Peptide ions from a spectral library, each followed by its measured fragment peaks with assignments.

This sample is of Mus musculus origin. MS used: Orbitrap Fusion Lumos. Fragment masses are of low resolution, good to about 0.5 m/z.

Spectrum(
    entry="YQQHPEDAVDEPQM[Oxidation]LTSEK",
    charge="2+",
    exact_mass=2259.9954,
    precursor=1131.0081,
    mzs=[126.1, 129.0, 130.0, 138.1, 147.1, 175.1, 186.5, 220.1, 221.1, 226.2, 238.2, 240.0, 243.9, 249.1, 258.2, 259.1, 276.3, 292.1, 309.2, 342.2, 355.1, 363.2, 366.2, 396.2, 420.1, 422.1, 464.3, 473.3, 486.2, 501.4, 517.5, 529.3, 540.2, 557.1, 569.2, 606.7, 655.0, 681.2, 763.4, 844.7, 847.3, 871.6, 885.4, 886.5, 898.5, 911.8, 916.3, 918.0, 924.3, 947.7, 959.6, 968.9, 973.2, 984.1, 993.0, 994.5, 1009.3, 1011.4, 1068.4, 1183.5, 1184.7, 1205.4, 1295.4, 1312.5],
    intensities=[30.5, 32.8, 54.0, 47.1, 31.3, 35.1, 39.5, 28.7, 36.7, 34.3, 30.7, 31.5, 29.4, 31.9, 41.8, 29.7, 83.8, 100.0, 49.6, 57.6, 28.9, 30.4, 46.0, 44.9, 52.5, 38.2, 54.6, 38.3, 29.5, 40.9, 28.6, 68.5, 50.5, 63.8, 35.0, 35.0, 35.6, 32.1, 58.5, 30.8, 34.3, 28.3, 55.9, 33.1, 31.8, 31.0, 51.0, 33.9, 32.9, 31.2, 57.0, 29.9, 46.7, 28.0, 71.7, 33.1, 28.5, 66.9, 52.6, 33.7, 42.6, 35.4, 36.2, 29.2],
    label=["", "y1-H2O", "", "", "y1", "", "", "", "", "", "", "", "", "", "", "", "y2", "b2", "", "", "", "y3", "", "", "b3", "", "y4", "", "", "", "", "", "b4-NH3 or y9++", "b4", "", "", "", "", "", "", "", "", "", "", "", "", "", "", "", "", "", "", "", "", "", "", "", "", "b9", "b10", "", "", "", "b11"]
)
ID confidence: firm

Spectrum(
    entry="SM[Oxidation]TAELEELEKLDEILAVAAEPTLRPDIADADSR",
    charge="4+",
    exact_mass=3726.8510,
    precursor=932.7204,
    mzs=[129.1, 136.0, 154.1, 171.1, 175.1, 200.2, 201.1, 235.1, 240.0, 242.2, 243.1, 244.1, 245.2, 262.1, 263.1, 318.3, 371.2, 372.3, 389.1, 428.2, 448.1, 449.1, 487.1, 500.5, 536.2, 614.2, 673.0, 677.2, 696.5, 700.6, 705.1, 713.5, 714.2, 728.3, 743.7, 747.3, 758.1, 769.6, 778.6, 814.1, 815.1, 818.2, 849.6, 850.3, 857.6, 865.0, 899.1, 900.2, 915.5, 935.7, 959.4, 991.5, 992.4, 1049.3, 1112.5, 1113.5, 1166.6, 1169.8, 1226.5, 1227.7, 1291.2, 1353.8, 1354.9, 1365.6],
    intensities=[10.3, 19.4, 15.4, 13.2, 13.0, 12.8, 9.6, 13.0, 9.7, 13.2, 10.7, 10.5, 14.9, 100.0, 15.2, 13.8, 11.8, 13.4, 9.8, 10.7, 17.4, 11.6, 9.7, 11.1, 11.4, 10.4, 9.6, 9.6, 10.2, 15.2, 10.7, 14.7, 52.2, 10.9, 24.0, 16.0, 10.8, 13.2, 16.8, 52.0, 16.1, 15.7, 53.3, 25.8, 11.6, 10.4, 89.7, 27.9, 12.5, 25.8, 20.2, 68.0, 22.7, 11.3, 10.3, 15.1, 10.1, 19.2, 18.7, 11.0, 9.7, 9.6, 11.1, 9.8],
    label=["", "", "", "", "y1", "", "", "b2", "", "", "", "", "", "y2", "", "", "", "", "b4-H2O", "", "y4", "", "", "", "b5", "", "", "", "", "", "", "", "y13++", "", "", "y7", "", "", "y14++", "y15++", "", "", "y16++", "", "", "", "y17++", "", "", "", "y9", "y19++", "", "", "", "", "", "y22++", "", "", "", "", "y25++", ""]
)
ID confidence: firm

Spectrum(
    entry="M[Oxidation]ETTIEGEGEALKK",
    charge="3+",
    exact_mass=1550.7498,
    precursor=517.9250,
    mzs=[129.2, 130.1, 136.1, 147.1, 159.1, 171.1, 175.1, 185.1, 187.1, 197.1, 200.2, 213.1, 215.1, 218.2, 227.1, 240.2, 242.2, 243.1, 249.1, 250.3, 257.2, 258.1, 259.0, 274.2, 275.2, 276.1, 277.1, 288.2, 298.2, 323.3, 343.2, 368.2, 369.1, 373.1, 375.2, 378.3, 388.2, 404.2, 417.1, 438.2, 443.1, 452.4, 459.3, 461.2, 468.5, 472.2, 481.2, 499.2, 500.2, 501.2, 509.4, 529.2, 538.3, 624.2, 643.4, 645.4, 646.4, 651.3, 774.4, 793.2, 819.4, 831.4, 832.4, 960.5],
    intensities=[99.6, 44.9, 100.0, 60.5, 22.5, 15.1, 29.8, 23.8, 51.2, 15.4, 15.9, 15.4, 27.6, 15.4, 16.8, 26.7, 24.2, 17.6, 47.9, 15.9, 24.4, 45.9, 22.2, 15.9, 44.2, 23.9, 35.3, 19.4, 16.4, 21.7, 14.8, 25.1, 14.4, 14.9, 14.8, 17.0, 21.0, 19.9, 16.0, 14.9, 18.9, 18.1, 25.3, 24.6, 17.0, 19.9, 19.0, 20.0, 46.8, 15.0, 55.9, 17.5, 23.9, 14.8, 14.3, 40.8, 15.9, 18.7, 18.6, 17.3, 21.4, 32.2, 15.2, 14.4],
    label=["", "", "", "y1", "", "", "", "", "", "", "", "", "", "", "", "", "", "", "a2", "", "y2-H2O", "", "", "", "y2", "", "b2", "", "", "y6++", "", "", "", "", "", "", "y3", "", "", "", "", "", "y4", "b4-H2O", "", "", "", "", "", "", "", "", "b10-H2O++", "", "", "y6", "y6 isotope", "", "y7", "", "", "y8", "y8 isotope", "y9"]
)
ID confidence: firm